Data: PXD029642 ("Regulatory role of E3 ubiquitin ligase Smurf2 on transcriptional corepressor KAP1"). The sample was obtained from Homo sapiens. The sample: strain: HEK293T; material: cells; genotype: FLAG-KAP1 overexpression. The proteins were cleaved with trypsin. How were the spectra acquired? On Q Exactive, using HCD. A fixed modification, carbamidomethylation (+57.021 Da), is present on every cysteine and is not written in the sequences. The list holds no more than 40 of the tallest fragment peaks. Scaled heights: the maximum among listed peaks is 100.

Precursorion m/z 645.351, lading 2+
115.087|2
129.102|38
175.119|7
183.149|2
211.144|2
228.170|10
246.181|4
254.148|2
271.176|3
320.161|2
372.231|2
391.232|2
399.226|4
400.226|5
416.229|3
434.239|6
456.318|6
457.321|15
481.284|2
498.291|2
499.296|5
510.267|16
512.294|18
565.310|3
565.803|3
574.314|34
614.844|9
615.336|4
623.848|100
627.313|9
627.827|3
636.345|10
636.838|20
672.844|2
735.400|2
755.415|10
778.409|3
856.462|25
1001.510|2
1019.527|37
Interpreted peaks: 175.119 -> y1 +R, 512.294 -> y4 +HTV, 755.415 -> y6 +KD, 856.462 -> y7 +T, 1019.527 -> y8 +Y, 510.267 -> y8^2, 574.314 -> y9^2 +K, 271.176 -> b2 +[Carbamyl]-VK, 434.239 -> b3 +Y, 778.409 -> b6 +TKD, 1001.510 -> y8-H2O, 565.310 -> y9-H2O^2, 565.803 -> y9-NH3^2, 254.148 -> b2-NH3, 416.229 -> b3-H2O, 115.087 -> a1, 636.345 -> p-H2O^2, 636.838 -> p-NH3^2
Match: [Carbamyl]-VKYTKDHTVR
Chance of being right: 80%
Alternatives: something else (prob. 20%)